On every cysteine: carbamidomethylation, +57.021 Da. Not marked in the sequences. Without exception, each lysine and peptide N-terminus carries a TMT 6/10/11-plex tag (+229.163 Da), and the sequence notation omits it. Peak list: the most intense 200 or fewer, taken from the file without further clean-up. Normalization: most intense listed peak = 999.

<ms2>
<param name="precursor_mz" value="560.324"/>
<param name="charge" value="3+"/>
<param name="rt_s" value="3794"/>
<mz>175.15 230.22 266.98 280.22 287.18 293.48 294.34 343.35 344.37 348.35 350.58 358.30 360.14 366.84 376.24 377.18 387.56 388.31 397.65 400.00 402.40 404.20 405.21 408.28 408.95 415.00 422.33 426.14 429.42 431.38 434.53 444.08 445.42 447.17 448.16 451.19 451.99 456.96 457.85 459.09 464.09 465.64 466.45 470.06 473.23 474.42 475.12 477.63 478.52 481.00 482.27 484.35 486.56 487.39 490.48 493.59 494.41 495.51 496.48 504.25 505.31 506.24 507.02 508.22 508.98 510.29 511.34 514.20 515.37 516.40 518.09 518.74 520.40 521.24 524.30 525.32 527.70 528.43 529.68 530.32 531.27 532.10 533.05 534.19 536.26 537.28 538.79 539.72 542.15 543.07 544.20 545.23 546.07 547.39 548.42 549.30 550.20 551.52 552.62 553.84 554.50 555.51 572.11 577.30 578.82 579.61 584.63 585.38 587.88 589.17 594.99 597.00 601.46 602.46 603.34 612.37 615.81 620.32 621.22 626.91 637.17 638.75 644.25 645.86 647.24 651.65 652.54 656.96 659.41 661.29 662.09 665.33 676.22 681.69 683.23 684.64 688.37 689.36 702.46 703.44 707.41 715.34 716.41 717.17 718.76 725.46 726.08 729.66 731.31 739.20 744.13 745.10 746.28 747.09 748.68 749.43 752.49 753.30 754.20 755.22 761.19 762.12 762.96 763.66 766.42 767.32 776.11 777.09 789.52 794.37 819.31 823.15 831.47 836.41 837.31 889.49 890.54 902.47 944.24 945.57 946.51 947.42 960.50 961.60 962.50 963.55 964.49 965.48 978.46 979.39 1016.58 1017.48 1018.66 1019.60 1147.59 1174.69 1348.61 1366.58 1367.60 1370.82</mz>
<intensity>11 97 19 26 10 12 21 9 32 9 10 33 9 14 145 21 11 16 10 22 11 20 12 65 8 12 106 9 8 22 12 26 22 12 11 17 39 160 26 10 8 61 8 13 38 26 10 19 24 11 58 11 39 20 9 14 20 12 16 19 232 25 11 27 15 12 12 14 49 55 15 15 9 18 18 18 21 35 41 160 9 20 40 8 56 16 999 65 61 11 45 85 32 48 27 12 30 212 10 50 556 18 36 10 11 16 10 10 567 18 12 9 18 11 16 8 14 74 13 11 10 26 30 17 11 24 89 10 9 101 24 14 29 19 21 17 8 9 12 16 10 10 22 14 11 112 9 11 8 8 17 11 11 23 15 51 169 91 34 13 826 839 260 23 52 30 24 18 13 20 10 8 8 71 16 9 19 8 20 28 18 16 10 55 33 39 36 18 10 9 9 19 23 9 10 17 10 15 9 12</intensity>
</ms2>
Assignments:
376.24: y1
505.31: y2
620.32: y3
749.43: y4
836.41: y5
422.33: b3++
530.32: b5++
587.88: b6++
652.54: b7++
456.96: b4-H2O++
554.50: parent-H2O+++
377.18: y1 isotope
506.24: y2 isotope
621.22: y3 isotope
837.31: y5 isotope
ID: KQQSEDEK
Probability: 0.99
Mods: only the fixed ones
Monoisotopic mass: 1677.9506 Da
Source protein: Ubiquitin carboxyl-terminal hydrolase 19 (Usp19, Q6J1Y9)
Position in protein: 836-843

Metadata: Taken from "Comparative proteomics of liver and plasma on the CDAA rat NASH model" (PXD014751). The sample originates from Rattus norvegicus. Sample conditions: strain: Han Wistar (RjHan:WI); time: 12 weeks on diet; diet: CDAA and CSAA animals mixed in one TMT plex. Protein digestion was performed with trypsin. Recorded with CID fragmentation (instrument: Orbitrap Fusion Lumos). Fragment masses are of low resolution, good to about 0.5 m/z.